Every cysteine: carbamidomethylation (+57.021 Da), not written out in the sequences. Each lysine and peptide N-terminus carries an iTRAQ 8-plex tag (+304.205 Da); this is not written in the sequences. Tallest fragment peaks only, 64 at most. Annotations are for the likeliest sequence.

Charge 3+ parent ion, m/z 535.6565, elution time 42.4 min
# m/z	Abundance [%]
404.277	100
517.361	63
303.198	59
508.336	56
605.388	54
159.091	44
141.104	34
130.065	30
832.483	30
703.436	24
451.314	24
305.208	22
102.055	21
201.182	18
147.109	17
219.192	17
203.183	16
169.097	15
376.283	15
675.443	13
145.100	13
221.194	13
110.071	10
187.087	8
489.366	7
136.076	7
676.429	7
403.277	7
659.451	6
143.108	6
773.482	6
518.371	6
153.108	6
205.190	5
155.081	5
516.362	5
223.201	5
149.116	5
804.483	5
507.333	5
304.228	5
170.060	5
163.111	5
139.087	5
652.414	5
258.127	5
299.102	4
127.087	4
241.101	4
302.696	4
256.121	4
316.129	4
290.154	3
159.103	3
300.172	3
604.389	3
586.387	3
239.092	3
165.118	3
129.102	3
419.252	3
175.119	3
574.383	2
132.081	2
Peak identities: 451.31 = y1 +K, 508.34 = y2 +G, 605.39 = y3 +P, 303.20 = y3 2+, 676.43 = y4 +A, 773.48 = y5 +P, 404.28 = b1 +V, 517.36 = b2 +L, 703.44 = b3 +W, 832.48 = b4 +E, 376.28 = a1, 489.37 = a2, 675.44 = a3, 804.48 = a4, 127.09 = int(PG-CO), 155.08 = int(PG), 169.10 = int(PA), 316.13 = int(WE), 102.06 = imm. E, 159.09 = imm. W, 305.21 = intact tag
Putative peptide: VLWEPAPGK
Estimated confidence: secure, 99%
Elemental formula: C62[13C]14H121N17[15N]2O18 | Precursor error: -4.4 ppm | Bond coverage: 8 of 8 | Observed mass: 1603.948 Da | Specificity: one end was not made by the enzyme

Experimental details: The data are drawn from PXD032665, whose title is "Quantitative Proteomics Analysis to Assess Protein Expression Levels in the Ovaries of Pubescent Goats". Sampled organism(s): Capra hircus. Sample details: strain: Anhui white goat; material: ovary; itraq mix: prepubertal and pubertal ovaries. The digest was prepared with trypsin. Source instrument: Q Exactive HF.